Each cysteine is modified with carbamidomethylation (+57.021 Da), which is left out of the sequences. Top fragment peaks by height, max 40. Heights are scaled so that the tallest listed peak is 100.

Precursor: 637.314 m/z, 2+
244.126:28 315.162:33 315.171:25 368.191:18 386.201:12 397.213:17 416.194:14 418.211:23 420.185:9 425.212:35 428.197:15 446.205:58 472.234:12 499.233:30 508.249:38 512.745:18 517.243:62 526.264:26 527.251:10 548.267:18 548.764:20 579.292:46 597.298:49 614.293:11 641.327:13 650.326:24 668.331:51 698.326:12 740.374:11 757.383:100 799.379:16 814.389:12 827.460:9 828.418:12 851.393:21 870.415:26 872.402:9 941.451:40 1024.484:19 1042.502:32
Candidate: TAAAMAPAGAGATAAA
Probability correct: 0.99
PTMs: none
Theoretical neutral mass: 1272.6132 Da
Cleavages seen: 8 of 15
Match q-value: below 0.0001
Species: Caulobacter vibrioides
Specificity: one end was not made by the enzyme
Stretches of unproven order: T1-A3, A8-G11
Peak labels:
ion	m/z
b3	244.13
b4	315.16
y5-H2O	386.20
a5	418.21
internal PAGAGA	425.21
b5-H2O	428.20
b5	446.21
b6-H2O	499.23
b6	517.24
b7	614.29
y10	757.38
y11	828.42
b11	870.42
b12	941.45
b13-H2O	1024.48
b13	1042.50

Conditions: The origin of the sample is Caulobacter vibrioides NA1000. The sample: strain: NA1000; medium: PYE. The digest was prepared with trypsin. MS used: timsTOF Pro.